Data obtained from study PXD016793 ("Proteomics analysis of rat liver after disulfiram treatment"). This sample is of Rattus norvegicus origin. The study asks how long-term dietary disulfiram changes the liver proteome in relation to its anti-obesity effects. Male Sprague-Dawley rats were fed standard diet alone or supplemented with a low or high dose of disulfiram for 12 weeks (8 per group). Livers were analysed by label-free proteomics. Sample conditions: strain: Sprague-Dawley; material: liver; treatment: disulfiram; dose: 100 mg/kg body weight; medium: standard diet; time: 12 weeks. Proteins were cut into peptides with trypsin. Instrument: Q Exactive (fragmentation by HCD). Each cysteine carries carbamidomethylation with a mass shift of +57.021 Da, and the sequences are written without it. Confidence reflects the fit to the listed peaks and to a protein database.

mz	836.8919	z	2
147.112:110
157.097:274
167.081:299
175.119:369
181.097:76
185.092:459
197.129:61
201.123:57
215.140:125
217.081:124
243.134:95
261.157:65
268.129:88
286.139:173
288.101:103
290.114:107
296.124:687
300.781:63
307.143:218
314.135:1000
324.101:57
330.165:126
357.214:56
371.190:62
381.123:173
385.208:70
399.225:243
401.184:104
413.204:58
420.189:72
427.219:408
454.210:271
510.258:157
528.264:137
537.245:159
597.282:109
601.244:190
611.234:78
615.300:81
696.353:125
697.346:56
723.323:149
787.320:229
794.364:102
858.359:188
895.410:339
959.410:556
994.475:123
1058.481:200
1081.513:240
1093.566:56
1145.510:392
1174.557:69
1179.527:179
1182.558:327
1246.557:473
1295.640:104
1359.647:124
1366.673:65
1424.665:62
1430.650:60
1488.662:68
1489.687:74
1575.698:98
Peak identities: 147.112: y1 +K, 307.143: y2 +C, 454.210: y3 +F, 601.244: y4 +M[+15.9949], 787.320: y5 +W, 858.359: y6 +A, 959.410: y7 +T, 1058.481: y8 +V, 1145.510: y9 +S, 1246.557: y10 +T, 1359.647: y11 +L, 1488.662: y12 +E, 1575.698: y13 +S, 185.092: b2 +PS, 314.135: b3 +E, 427.219: b4 +L, 528.264: b5 +T, 615.300: b6 +S, 290.114: y2-NH3, 537.245: y4-CH4SO, 723.323: y5-CH4SO, 794.364: y6-CH4SO, 895.410: y7-CH4SO, 994.475: y8-CH4SO, 1081.513: y9-CH4SO, 1182.558: y10-CH4SO, 1295.640: y11-CH4SO, 167.081: b2-H2O, 296.124: b3-H2O, 510.258: b5-H2O, 597.282: b6-H2O, 696.353: b7-H2O, 157.097: a2, 286.139: a3, 399.225: a4, 197.129: internal-LT-H2O, 201.123: internal-VT, 215.140: internal-LT, 217.081: internal-SE, 243.134: internal-EL, 330.165: internal-SEL
Top candidate: PSELTSVTAWM[+15.9949]FCK, 98%
Modifications: oxidation on M11
Theoretical neutral mass: 1671.7637 Da
Cleavages seen: 13 of 13
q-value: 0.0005
Precursor neutral mass: 1671.769 Da
Order taken from the database: none